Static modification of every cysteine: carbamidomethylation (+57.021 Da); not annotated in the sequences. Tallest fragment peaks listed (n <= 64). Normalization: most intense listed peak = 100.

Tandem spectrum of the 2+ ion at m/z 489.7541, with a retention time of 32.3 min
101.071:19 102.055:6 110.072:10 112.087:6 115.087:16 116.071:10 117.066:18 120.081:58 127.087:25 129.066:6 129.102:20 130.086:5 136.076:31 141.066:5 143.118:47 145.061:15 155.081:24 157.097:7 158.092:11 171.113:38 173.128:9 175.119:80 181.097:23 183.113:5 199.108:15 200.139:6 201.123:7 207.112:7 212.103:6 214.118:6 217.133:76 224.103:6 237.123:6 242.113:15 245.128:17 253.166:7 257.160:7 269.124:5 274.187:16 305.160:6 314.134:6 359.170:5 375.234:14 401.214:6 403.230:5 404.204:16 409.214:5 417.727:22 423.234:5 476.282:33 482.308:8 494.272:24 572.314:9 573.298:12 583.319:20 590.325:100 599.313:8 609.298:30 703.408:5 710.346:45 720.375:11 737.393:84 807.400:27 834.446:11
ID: SGPFNTTVR (confidence 0.99)
Error: +0.6 ppm
Bonds covered: 7 of 8
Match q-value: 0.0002
Precursor neutral mass: 977.494 Da
Residues whose order the peaks leave open: S1-G2
Assignments: 112.087 = imm(R-NH3), 117.066 = a2, 120.081 = imm(F), 127.087 = internal GP-CO, 145.061 = b2, 155.081 = internal GP, 158.092 = y1-NH3, 173.128 = internal TV-CO, 175.119 = y1, 183.113 = internal TV-H2O, 201.123 = internal TV, 214.118 = a3, 217.133 = internal PF-CO, 224.103 = b3-H2O, 242.113 = b3, 245.128 = internal PF, 257.160 = y2-NH3, 274.187 = y2, 359.170 = internal PFN, 375.234 = y3, 409.214 = y7-NH3++, 417.727 = y7++, 476.282 = y4, 572.314 = y5-H2O, 573.298 = y5-NH3, 590.325 = y5, 737.393 = y6, 834.446 = y7

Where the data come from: Sample from Synechococcus elongatus PCC 7942 = FACHB-805. The study examines how thylakoid membranes and photosynthetic complexes are formed in the cyanobacterium Synechococcus elongatus PCC 7942. Thylakoid biogenesis was modulated by light: cultures were grown 14 days under growth light or high light, then the high-light culture was moved to low light for 5 days. Thylakoid membrane proteomes were compared across these stages by label-free quantification. Sample details: strain: PCC 7942; material: isolated thylakoid membranes; genotype: wild type; medium: BG11; treatment: growth light (40 µmol photons m-2 s-1); time: 14 days. Peptides were generated by digestion with trypsin. The experiment used Q Exactive as its mass spectrometer.